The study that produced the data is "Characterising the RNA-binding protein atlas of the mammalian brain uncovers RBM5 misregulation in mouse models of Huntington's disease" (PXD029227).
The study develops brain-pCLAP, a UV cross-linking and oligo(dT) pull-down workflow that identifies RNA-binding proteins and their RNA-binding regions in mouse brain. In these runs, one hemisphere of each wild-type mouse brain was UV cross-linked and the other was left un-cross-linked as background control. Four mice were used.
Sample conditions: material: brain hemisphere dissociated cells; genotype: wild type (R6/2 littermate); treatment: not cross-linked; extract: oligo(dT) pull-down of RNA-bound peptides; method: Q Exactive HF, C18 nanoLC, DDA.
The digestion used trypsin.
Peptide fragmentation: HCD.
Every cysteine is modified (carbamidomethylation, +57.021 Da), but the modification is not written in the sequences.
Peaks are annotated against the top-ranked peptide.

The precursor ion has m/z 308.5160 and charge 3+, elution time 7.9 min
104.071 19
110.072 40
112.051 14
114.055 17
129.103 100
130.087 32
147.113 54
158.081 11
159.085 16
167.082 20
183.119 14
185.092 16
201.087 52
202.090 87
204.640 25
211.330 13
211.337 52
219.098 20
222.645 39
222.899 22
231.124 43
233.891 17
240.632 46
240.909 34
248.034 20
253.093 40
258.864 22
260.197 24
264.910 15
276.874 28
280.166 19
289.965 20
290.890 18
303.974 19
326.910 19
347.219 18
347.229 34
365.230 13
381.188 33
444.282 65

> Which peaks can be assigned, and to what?
y1 +K 147.113
y2 +L 260.197
y3 +S 347.229
y4 +P 444.282
y4 2+ 222.645
b3 +VKH 365.230
b3 2+ 183.119
b4 2+ +D 240.632
y1-H2O 129.103
y1-NH3 130.087
b3-H2O 347.219
internal KHD 381.188
immonium H 110.072

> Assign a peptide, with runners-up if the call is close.
* VKHDPSLK (almost certain, 99%)

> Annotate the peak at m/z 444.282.
m/z 444.282 is identified as y4, representing the last 4 residues (PSLK), charge 1+.

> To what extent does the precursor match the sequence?
Error +2.8 ppm vs. calculated m/z 308.5151.